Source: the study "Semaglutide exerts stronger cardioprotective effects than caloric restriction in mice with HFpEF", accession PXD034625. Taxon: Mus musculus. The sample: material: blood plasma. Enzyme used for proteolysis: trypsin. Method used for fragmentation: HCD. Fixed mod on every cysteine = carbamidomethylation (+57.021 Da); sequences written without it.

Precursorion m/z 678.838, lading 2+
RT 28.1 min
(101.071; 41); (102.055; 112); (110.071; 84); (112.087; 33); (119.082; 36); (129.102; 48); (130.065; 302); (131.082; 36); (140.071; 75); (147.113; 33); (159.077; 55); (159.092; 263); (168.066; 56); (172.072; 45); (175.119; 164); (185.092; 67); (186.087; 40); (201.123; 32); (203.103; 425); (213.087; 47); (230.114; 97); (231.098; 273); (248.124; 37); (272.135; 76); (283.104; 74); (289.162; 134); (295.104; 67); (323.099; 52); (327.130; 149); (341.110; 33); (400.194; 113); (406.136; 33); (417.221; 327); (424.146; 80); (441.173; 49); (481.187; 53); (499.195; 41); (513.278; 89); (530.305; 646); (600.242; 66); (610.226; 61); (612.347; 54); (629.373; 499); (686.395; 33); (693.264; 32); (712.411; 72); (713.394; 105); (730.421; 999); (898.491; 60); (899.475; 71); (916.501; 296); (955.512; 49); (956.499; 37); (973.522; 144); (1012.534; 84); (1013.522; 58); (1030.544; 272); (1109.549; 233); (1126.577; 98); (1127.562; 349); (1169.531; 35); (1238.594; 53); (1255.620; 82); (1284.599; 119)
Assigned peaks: -
Matches: unknown
Precursor neutral mass: 1355.661 Da